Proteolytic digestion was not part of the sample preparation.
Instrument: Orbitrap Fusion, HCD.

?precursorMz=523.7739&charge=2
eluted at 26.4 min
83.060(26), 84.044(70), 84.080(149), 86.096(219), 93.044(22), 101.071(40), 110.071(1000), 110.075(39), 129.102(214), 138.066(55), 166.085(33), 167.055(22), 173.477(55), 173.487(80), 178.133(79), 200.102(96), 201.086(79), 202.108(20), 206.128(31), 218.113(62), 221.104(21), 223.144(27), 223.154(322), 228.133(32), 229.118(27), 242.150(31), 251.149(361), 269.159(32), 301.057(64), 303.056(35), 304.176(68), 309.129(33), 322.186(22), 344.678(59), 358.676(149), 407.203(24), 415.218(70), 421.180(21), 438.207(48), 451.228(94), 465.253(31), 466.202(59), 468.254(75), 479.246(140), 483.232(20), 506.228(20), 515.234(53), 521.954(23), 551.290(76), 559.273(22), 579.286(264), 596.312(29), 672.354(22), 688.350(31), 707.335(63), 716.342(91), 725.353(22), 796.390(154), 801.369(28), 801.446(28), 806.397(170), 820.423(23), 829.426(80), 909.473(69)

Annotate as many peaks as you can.
218.113	y2 +QA
468.254	y4 +HL
596.312	y5 +Q
725.353	y6 +E
796.390	y7 +A
909.473	y8 +L
251.149	b2 +HL
322.186	b3 +A
451.228	b4 +E
579.286	b5 +Q
716.342	b6 +H
358.676	b6²⁺
829.426	b7 +L
415.218	b7²⁺
479.246	b8²⁺ +Q
200.102	y2-H2O
201.086	y2-NH3
304.176	b3-H2O
223.154	a2
551.290	a5
688.350	a6
242.150	int. LQ
466.202	int. AEQH
84.044	immonium E-H2O
86.096	immonium L/I
101.071	immonium Q
110.071	immonium H

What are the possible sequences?
#1 HLAEQHLQA, probability 99%

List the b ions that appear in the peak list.
b2, b3, b4, b5, b6, b7 and b8.

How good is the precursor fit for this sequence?
The m/z calculates to 523.7725, so the error is +2.6 ppm.